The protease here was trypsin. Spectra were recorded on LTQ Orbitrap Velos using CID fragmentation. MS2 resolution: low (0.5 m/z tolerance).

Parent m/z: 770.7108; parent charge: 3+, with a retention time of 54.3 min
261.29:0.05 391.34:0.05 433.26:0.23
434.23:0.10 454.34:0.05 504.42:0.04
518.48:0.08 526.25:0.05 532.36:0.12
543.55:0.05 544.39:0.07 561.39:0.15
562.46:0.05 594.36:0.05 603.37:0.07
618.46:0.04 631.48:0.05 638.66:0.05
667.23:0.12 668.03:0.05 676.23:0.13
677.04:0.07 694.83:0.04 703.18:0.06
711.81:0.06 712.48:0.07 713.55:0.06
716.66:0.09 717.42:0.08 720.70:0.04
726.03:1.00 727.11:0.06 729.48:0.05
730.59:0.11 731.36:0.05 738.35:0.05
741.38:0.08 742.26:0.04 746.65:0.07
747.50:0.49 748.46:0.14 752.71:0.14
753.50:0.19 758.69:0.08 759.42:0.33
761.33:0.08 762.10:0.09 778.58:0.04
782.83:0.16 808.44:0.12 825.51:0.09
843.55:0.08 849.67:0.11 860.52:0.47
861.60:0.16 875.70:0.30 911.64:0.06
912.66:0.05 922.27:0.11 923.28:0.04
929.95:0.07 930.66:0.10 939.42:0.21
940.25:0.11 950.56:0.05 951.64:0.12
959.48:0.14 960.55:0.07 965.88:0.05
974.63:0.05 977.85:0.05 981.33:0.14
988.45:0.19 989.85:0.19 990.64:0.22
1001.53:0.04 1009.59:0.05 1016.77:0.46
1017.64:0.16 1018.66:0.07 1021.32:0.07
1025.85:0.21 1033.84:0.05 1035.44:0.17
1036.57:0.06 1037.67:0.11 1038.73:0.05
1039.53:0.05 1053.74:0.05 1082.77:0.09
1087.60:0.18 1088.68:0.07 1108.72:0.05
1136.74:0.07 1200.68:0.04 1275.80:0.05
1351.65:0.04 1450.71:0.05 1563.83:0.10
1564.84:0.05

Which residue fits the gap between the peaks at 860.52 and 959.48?
The two peaks differ by 98.96; this matches valine (V), residue mass 99.07.

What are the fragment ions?
261.29 -> y2 +NK; 433.26 -> y4 +TA; 561.39 -> y5 +Q; 747.50 -> y6 +W; 860.52 -> y7 +I; 959.48 -> y8 +V; 1087.60 -> y9 +Q; 1275.80 -> y11 +TS; 694.83 -> y12²⁺ +I; 974.63 -> y17²⁺; 808.44 -> b7; 922.27 -> b8 +N; 1035.44 -> b9 +I; 1351.65 -> b12 +TSQ; 676.23 -> b12²⁺; 1450.71 -> b13 +V; 726.03 -> b13²⁺; 1563.83 -> b14 +I; 782.83 -> b14²⁺; 875.70 -> b15²⁺ +W; 989.85 -> b17²⁺ +QT; 1025.85 -> b18²⁺ +A; 1082.77 -> b19²⁺ +N; 729.48 -> y6-H2O; 667.23 -> b12-H2O²⁺; 1016.77 -> b18-H2O²⁺; 930.66 -> b16-H2O²⁺ or y16-NH3²⁺; 939.42 -> b16²⁺ or y16²⁺; 562.46 -> y5 13C; 748.46 -> y6 13C; 861.60 -> y7 13C; 923.28 -> b8 13C; 960.55 -> y8 13C; 1036.57 -> b9 13C; 1088.68 -> y9 13C; 1564.84 -> b14 13C

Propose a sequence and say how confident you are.
1. TNM(ox)APNYNITSQVIWQTANK, 99%

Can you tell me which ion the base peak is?
m/z 726.03 is labelled b13²⁺, which refers to the first 13 residues (TNMAPNYNITSQV), charge 2+.

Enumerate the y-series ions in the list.
y2, y4, y5, y6, y7, y8, y9, y11, y12 and y17.